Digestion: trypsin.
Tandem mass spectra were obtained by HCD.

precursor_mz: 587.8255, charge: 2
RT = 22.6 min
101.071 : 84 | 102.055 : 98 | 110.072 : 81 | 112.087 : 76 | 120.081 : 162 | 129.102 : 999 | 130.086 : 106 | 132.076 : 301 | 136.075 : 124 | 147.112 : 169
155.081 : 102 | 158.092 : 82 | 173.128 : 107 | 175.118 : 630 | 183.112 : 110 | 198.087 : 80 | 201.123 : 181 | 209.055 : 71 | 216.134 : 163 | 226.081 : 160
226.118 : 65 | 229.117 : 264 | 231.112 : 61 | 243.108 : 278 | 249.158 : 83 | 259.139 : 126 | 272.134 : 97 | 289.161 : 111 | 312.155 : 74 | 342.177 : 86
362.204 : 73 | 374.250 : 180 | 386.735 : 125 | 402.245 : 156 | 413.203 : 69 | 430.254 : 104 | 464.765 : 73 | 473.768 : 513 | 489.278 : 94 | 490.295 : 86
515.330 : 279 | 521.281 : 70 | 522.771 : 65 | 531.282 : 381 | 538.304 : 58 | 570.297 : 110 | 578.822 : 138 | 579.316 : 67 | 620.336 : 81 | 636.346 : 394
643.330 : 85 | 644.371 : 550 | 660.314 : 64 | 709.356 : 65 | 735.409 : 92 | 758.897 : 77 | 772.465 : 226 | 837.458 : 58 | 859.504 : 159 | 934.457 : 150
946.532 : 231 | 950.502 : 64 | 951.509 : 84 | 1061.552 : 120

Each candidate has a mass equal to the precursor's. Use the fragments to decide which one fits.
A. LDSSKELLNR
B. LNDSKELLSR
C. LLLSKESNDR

A
b and y ions matched: 15 for A, 3 for B and 3 for C.

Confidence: 99%
Peak identities: imm(E) at 102.055, imm(R-NH3) at 112.087, y(1)-NH3 at 158.092, y(1) at 175.118, a(2) at 201.123, internal-SK at 216.134, b(2) at 229.117, y(2)-NH3 at 272.134, y(2) at 289.161, y(6)^2 at 386.735, y(3) at 402.245, y(7)^2 at 430.254, y(8)-H2O^2 at 464.765, y(8)^2 at 473.768, y(4) at 515.330, y(9)-NH3^2 at 522.771, b(5) at 531.282, prec-H2O^2 at 578.822, prec-NH3^2 at 579.316, y(5) at 644.371, b(6) at 660.314, y(6) at 772.465, y(7) at 859.504, y(8) at 946.532, y(9) at 1061.552